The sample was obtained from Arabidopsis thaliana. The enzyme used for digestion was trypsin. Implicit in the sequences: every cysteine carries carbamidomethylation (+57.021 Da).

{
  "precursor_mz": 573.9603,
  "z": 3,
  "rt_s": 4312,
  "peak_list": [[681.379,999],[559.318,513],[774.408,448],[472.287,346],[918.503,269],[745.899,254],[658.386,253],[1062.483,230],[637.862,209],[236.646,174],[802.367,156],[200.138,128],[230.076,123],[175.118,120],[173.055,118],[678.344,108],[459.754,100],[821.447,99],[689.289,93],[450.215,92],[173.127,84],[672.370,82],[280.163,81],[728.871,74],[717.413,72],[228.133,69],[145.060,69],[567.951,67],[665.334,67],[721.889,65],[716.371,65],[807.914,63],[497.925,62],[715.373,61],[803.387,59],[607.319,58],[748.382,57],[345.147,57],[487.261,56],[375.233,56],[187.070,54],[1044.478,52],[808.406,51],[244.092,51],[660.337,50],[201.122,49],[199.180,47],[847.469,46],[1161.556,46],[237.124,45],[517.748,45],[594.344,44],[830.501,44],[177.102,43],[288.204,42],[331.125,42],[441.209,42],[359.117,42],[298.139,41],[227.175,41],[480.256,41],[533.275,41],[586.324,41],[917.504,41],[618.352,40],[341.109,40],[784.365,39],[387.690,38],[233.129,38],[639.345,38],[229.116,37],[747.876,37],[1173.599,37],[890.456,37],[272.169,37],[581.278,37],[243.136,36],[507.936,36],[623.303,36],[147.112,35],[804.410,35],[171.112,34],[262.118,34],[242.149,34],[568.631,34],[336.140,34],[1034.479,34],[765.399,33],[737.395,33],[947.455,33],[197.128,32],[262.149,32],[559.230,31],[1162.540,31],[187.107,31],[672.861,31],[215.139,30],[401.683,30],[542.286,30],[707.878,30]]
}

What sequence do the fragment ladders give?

The precursor m/z of 573.9603 at charge 3+ translates to a neutral mass of 1718.859 Da.

y-ion series, C-terminus onward, starting at 19.018 (water plus a proton):
y1 175.118: +156.100 = R
y2 262.149: +87.031 = S
y3 375.233: +113.084 = L/I
y4 472.287: +97.054 = P
y5 559.318: +87.031 = S
y6 658.386: +99.068 = V
y7 821.447: +163.061 = Y
y8 918.503: +97.056 = P
From: last y ion; to: whole peptide (MH+); difference: 801.36 = a gap (residues unknown)

Start at 1.007 (a proton) and follow the b series from the N-terminus:
b2 173.055: +172.048 = possibly D + G
b3 230.076: +57.021 = G
b4 359.117: +129.041 = E
b? 689.289: +330.172 = a gap (residues unknown)
b? 802.367: +113.078 = L/I
b? 1062.483: +260.116 = possibly L/I + M(+15.99), or P + Y
b? 1161.556: +99.073 = V

Partial sequence: [172.048 Da]GE[330.172 Da]LPYVSPLSR. Any L could be I.

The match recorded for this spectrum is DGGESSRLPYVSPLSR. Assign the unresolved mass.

172.048 = DG (calculated 172.048)
330.172 = SSR (calculated 330.165)
Its calculated mass is 1718.859 Da, and the precursor gives 1718.859.

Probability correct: 0.99
Peak labels: a2 145.060, b2 173.055, int. LS-28 173.127, y1 175.118, int. GE 187.070, int. VS 187.107, int. LS 201.122, y4-17^2 228.133, b3 230.076, y4^2 236.646, int. GGE 244.092, y2 262.149, y5^2 280.163, a4 331.125, b7-18^2 336.140, b4-18 341.109, b7^2 345.147, b4 359.117, y3 375.233, b8^2 401.683, b9-18^2 441.209, b9^2 450.215, y8^2 459.754, y4 472.287, y5-17 542.286, y5 559.318, p-18^3 567.951, b11^2 581.278, y10^2 594.344, y11^2 637.862, y6 658.386, y12-18^2 672.370, y12-17^2 672.861, y12^2 681.379, b7 689.289, y13-17^2 737.395, y13^2 745.899, y14-18^2 765.399, y14^2 774.408, b8-18 784.365, b8 802.367, y7 821.447, y8 918.503, b10-18 1044.478, b10 1062.483, b11 1161.556